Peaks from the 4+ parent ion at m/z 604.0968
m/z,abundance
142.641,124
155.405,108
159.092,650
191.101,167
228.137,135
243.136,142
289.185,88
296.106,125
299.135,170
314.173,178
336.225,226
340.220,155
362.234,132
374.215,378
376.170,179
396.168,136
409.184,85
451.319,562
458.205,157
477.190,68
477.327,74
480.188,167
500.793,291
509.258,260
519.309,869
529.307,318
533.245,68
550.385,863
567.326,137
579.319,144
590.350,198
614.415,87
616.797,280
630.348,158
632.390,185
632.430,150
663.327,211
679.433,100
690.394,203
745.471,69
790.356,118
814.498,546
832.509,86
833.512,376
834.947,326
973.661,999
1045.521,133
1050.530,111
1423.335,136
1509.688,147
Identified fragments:
451.319: y1 +K(tmtpro)
550.385: y2 +V
679.433: y3 +E
340.220: y3++
834.947: y12++
519.309: b2 +(tmtpro)-VD
632.390: b3 +I
745.471: b4 +I
832.509: b5 +S
814.498: b5-H2O
314.173: ALE internal
159.092: W immonium
Best hit: (tmtpro)-VDIISWGC(cam)TITALEVK(tmtpro) [highly likely, 90%]
Chemical formula: C97[13C]14H183N21[15N]4O31S
Mass error: -0.1 ppm
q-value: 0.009
Source protein: Galactose mutarotase (GALM, Q96C23)
Protein's organism: Homo sapiens
Observed mass: 2412.358 Da

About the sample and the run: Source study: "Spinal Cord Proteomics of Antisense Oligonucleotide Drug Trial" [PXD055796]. The material is from Homo sapiens. The peptides result from digestion with trypsin. Run on Orbitrap Astral, fragmented with HCD.